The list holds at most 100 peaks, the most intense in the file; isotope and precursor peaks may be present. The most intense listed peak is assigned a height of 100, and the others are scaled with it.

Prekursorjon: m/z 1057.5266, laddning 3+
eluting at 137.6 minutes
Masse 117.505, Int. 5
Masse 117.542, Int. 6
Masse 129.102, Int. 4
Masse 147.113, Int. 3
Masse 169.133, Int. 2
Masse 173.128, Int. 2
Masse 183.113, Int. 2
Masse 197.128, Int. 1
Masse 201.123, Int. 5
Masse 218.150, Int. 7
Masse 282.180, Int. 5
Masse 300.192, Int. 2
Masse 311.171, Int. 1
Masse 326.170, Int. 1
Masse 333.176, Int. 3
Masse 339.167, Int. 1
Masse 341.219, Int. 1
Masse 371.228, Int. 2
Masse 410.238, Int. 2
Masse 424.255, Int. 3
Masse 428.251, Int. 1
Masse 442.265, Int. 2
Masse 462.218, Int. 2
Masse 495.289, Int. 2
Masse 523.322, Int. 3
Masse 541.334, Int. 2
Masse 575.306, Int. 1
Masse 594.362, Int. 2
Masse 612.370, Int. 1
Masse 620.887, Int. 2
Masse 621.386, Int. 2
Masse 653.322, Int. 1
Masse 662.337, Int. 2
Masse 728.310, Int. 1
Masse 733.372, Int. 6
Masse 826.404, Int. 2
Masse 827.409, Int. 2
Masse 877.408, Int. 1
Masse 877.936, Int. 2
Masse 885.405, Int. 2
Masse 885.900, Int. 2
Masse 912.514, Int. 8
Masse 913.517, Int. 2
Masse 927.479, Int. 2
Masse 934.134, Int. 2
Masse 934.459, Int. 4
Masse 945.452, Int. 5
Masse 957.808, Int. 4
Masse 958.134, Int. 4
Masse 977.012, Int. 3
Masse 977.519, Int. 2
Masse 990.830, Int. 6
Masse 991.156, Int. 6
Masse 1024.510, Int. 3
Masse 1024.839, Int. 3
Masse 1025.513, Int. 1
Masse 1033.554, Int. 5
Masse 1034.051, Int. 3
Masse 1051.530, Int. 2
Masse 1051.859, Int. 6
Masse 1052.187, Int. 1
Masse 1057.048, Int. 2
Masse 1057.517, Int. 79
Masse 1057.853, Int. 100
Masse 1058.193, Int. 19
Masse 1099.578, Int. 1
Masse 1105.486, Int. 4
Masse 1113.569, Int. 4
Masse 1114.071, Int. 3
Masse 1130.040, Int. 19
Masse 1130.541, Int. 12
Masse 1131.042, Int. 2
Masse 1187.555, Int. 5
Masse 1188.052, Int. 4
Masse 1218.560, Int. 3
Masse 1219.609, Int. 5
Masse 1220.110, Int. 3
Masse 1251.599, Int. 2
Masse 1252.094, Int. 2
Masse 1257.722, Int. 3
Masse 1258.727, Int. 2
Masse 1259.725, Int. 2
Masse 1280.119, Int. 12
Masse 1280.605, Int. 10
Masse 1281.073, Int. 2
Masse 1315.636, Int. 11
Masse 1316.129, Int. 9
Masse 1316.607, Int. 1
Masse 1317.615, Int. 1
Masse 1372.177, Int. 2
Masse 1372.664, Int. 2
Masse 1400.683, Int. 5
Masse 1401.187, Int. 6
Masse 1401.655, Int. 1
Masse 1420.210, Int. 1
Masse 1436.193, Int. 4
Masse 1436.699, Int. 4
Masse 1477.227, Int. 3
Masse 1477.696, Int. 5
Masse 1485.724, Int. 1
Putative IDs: {"VTVAGLAGKDPVQC[Carbamidomethyl]SRDVVIC[Carbamidomethyl]PDASLEDAK": "confident"}
Modifications: carbamidomethylation on C14 and carbamidomethylation on C21 | Chemical formula: C133H224N38O47S2 | Precursor mass error: -5.3 ppm | Bond coverage: 22 of 29 | Source protein: Parkinson disease protein 7 (PARK7, Q99497) | Residues: 33-62 | Taxon: Homo sapiens | Measured neutral mass: 3169.558 Da
Peak annotations:
m/z 129.102: y1-H2O
m/z 147.113: y1
m/z 169.133: internal-PV-CO
m/z 173.128: a2
m/z 183.113: b2-H2O
m/z 197.128: internal-PV
m/z 201.123: b2
m/z 218.150: y2
m/z 282.180: b3-H2O
m/z 300.192: b3
m/z 333.176: y3
m/z 341.219: internal-VAGL
m/z 371.228: b4
m/z 410.238: b5-H2O
m/z 428.251: b5
m/z 462.218: y4
m/z 523.322: b6-H2O
m/z 541.334: b6
m/z 575.306: y5
m/z 594.362: b7-H2O
m/z 612.370: b7
m/z 662.337: y6
m/z 733.372: y7
m/z 877.936: b17++
m/z 912.514: b10
m/z 913.517: b10 isotope
m/z 927.479: b18++
m/z 945.452: y9
m/z 957.808: y27+++
m/z 958.134: y27+++ isotope
m/z 977.012: b19++
m/z 977.519: b19++ isotope
m/z 990.830: y28+++
m/z 991.156: y28+++ isotope
m/z 1024.510: y29+++
m/z 1024.839: y29+++ isotope
m/z 1033.554: b20++
m/z 1034.051: b20++ isotope
m/z 1051.530: precursor-H2O+++
m/z 1051.859: precursor-NH3+++
m/z 1052.187: precursor-NH3+++ isotope
m/z 1105.486: y10
m/z 1113.569: b21++
m/z 1114.071: b21++ isotope
m/z 1130.040: y20++
m/z 1130.541: y20++ isotope
m/z 1131.042: y20++ 2nd isotope
m/z 1187.555: y21++
m/z 1188.052: y21++ isotope
m/z 1218.560: y11
m/z 1219.609: b23++
m/z 1220.110: b23++ isotope
m/z 1251.599: y22++
m/z 1252.094: y22++ isotope
m/z 1280.119: y23++
m/z 1315.636: y24++
m/z 1316.129: y24++ isotope
m/z 1372.177: y25++
m/z 1400.683: y26++
m/z 1401.187: y26++ isotope
m/z 1436.193: y27++
m/z 1436.699: y27++ isotope
m/z 1477.227: b28++
m/z 1485.724: y28++

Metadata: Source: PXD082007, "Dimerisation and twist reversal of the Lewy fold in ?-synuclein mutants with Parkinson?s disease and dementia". Species sampled: Homo sapiens. Sample conditions: material: brain; extract: sarkosyl-insoluble fraction; method: label-free LC-MS/MS, Q Exactive Plus. The protease used was trypsin. The technique used to fragment the peptides was HCD.